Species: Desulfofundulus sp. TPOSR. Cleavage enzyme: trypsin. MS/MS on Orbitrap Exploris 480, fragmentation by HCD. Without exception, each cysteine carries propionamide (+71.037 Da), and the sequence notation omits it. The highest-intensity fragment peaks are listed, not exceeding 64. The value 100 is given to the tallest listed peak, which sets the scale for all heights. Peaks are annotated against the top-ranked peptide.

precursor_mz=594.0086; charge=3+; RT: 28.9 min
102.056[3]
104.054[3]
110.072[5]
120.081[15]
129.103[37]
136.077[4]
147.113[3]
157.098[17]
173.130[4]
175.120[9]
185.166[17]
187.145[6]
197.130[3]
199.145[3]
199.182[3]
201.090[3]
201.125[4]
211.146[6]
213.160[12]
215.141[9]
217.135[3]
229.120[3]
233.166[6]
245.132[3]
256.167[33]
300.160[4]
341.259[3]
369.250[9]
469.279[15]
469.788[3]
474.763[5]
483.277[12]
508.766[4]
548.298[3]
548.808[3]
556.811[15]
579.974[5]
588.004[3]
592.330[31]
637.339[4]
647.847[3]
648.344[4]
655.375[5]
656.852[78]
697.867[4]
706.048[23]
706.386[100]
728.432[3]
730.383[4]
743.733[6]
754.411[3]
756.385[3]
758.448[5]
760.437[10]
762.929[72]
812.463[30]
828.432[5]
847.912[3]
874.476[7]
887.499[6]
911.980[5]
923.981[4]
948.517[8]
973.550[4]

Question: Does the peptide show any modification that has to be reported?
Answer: None.

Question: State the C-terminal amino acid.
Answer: Arginine, R.

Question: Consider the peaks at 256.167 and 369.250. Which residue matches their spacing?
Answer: Observed difference: 113.083. Matching residue: leucine or isoleucine (L/I). Residue mass: 113.084.

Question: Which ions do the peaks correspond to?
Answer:
y1+ +R 175.120
y5+ 655.375
y8++ +PGR 483.277
y9++ +F 556.811
y10++ +A 592.330
y11++ +E 656.852
y12++ +V 706.386
y13++ +L 762.929
y14++ +V 812.463
b2+ +GV 157.098
b3+ +V 256.167
b4+ +L 369.250
y8-NH3+ 948.517
y8-NH3++ 474.763
y9-NH3++ 548.298
y11-H2O++ 647.847
y11-NH3++ 648.344
y12-NH3++ 697.867
y13-NH3++ 754.411
a2+ 129.103
a4+ 341.259
precursor-H2O+++ 588.004
VL-CO internal 185.166
PV internal 197.130
VV internal 199.145
EA internal 201.090
VE-CO internal 201.125
VL internal 213.160
VE internal 229.120
immonium E 102.056
immonium H 110.072
immonium F 120.081

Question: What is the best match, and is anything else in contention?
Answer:
1. GVVLVEAFPGRPVHFR, probability 99%

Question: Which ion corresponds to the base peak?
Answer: m/z 706.386 is due to y12++, that is, the last 12 residues (VEAFPGRPVHFR), charge 2+.

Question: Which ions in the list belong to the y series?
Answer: y1, y5, y8, y9, y10, y11, y12, y13 and y14.

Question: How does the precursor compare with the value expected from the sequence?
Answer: Theoretical m/z = 594.0054, thus error = +5.4 ppm.

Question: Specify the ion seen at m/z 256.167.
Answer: m/z 256.167 is b3+: the first 3 residues (GVV), charge 1+.